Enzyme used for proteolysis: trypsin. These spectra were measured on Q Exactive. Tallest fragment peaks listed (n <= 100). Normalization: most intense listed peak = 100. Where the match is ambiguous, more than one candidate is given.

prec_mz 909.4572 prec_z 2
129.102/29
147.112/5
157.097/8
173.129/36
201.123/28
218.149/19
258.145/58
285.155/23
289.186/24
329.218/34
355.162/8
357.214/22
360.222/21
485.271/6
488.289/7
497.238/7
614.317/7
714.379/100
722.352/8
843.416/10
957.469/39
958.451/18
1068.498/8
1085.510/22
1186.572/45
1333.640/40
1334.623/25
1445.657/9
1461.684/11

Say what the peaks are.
{"147.112": "y1", "218.149": "y2", "289.186": "y3", "360.222": "y4", "488.289": "y5", "714.379": "y7", "843.416": "y8", "957.469": "y9", "1085.510": "y10", "1186.572": "y11", "1333.640": "y12", "1461.684": "y13", "201.123": "b2", "258.145": "b3", "357.214": "b4", "485.271": "b5", "129.102": "y1-H2O", "1068.498": "y10-NH3", "722.352": "y13-H2O++", "958.451": "b9-NH3", "173.129": "a2", "329.218": "a4", "157.097": "int. GV", "285.155": "int. GVQ", "355.162": "int. PEQ", "497.238": "int. PEQAA"}

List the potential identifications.
#1 SIGVQFTQNEPEQAAAK - 0.99

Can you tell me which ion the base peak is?
The ion at m/z 714.379 is y7, corresponding to the last 7 residues (PEQAAAK), charge 1+.

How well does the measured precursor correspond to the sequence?
From the calculated m/z, 909.4550, an error of +2.4 ppm follows.